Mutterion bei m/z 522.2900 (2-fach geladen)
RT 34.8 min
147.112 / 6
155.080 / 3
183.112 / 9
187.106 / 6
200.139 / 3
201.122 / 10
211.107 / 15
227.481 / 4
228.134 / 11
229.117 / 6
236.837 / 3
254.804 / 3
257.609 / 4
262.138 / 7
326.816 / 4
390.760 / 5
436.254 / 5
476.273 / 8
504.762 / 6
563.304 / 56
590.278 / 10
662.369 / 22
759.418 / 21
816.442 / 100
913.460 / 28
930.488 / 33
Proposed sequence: INGPVSTLDK (confident)
PTMs: none | Molecular formula: C45H78N12O16 | Share of listed intensity explained: 86% | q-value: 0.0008 | Peptide ends: one end was not made by the enzyme | Order not fixed by the main ion series: T7-L8
Assignments: 147.11 = y_1, 262.14 = y_2, 476.27 = y_4, 563.30 = y_5, 662.37 = y_6, 759.42 = y_7, 816.44 = y_8, 930.49 = y_9, 228.13 = b_2, 913.46 = y_9-NH3, 211.11 = b_2-NH3, 200.14 = a_2, 155.08 = internal GP, 187.11 = internal VS, 201.12 = internal LD-CO, 229.12 = internal LD

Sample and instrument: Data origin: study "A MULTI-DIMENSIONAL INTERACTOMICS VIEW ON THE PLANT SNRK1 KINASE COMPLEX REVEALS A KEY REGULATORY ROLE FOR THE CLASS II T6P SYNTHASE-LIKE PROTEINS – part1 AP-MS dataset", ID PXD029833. The sample was taken from Arabidopsis thaliana. The proteins were cleaved with trypsin.